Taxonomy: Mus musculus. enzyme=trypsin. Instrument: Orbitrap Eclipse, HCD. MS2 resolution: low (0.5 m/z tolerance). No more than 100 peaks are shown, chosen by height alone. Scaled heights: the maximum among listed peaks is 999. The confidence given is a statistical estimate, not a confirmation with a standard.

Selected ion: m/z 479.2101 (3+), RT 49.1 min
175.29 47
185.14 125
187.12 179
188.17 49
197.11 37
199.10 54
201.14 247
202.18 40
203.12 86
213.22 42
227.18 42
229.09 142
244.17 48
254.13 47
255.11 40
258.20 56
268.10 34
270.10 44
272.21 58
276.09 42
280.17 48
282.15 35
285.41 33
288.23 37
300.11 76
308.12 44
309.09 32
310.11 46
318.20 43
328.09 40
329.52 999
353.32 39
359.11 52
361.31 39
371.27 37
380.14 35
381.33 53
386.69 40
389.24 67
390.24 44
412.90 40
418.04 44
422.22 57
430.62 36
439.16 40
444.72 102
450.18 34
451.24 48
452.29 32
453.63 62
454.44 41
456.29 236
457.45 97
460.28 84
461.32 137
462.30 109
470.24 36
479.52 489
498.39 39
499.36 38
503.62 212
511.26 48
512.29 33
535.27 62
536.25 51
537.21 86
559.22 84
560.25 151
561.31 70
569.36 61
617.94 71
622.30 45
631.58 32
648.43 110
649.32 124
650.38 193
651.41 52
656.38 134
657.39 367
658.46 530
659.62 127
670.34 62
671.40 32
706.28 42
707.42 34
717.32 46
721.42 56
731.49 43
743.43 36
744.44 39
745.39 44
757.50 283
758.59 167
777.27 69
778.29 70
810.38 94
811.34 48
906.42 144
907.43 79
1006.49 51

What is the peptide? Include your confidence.
DSDLVEAFHC(cam)DK
Confidence: very high, 99%

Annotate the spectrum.
503.62 y8^2, 560.25 y9^2, 906.42 y7, 185.14 b2-H2O, 444.72 y7-H2O^2, 203.12 b2, 559.22 y4, 907.43 y7 M+1, 422.22 y3, 318.20 b3, 706.28 y5

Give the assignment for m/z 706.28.
The annotation at m/z 706.28 is y5, which stands for the last 5 residues (FHCDK), charge 1+.

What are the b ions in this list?
b2 and b3.